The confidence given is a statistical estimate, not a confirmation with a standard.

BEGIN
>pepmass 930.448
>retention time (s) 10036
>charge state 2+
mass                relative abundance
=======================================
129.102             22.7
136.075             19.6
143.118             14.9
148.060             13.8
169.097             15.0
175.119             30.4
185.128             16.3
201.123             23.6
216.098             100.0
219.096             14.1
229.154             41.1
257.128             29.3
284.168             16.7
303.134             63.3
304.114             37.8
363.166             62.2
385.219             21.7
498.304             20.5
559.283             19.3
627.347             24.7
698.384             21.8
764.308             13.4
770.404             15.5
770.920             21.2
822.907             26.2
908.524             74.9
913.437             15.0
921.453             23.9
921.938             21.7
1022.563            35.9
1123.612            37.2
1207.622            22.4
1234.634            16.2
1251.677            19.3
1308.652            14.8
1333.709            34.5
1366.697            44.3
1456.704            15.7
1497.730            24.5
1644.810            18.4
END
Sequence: SQFMDQTNPLAELTHK
Est. probability: 99%
Close rivals: none close
Modifications: none
Chemical formula: C80H126N22O27S
Calculated mass: 1858.8883 Da
Share of listed intensity explained: 58%
Backbone bonds with an ion: 12 of 15
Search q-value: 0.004
Order not shown by the fragments: S1-Q2, P9-L10, H15-K16
Interpreted peaks: 216.098 (b2) | 908.524 (y8) | 363.166 (b3) | 1366.697 (y12) | 1123.612 (y10) | 1022.563 (y9) | 822.907 (y14^2) | 627.347 (y5) | 1497.730 (y13) | 921.453 (prec-H2O^2) | 129.102 (y1-H2O) | 698.384 (y6) | 921.938 (prec-NH3^2) | 385.219 (y3) | 498.304 (y4) | 1251.677 (y11) | 1644.810 (y14) | 284.168 (y2) | 185.128 (int. LA) | 1234.634 (y11-NH3)

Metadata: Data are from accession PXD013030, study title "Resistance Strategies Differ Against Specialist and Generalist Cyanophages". The sample: organism: Synechococcus; treatment: cyanophage infection. Digestion protease: trypsin. Mass spectrometer: Q Exactive. Fragmentation method: HCD.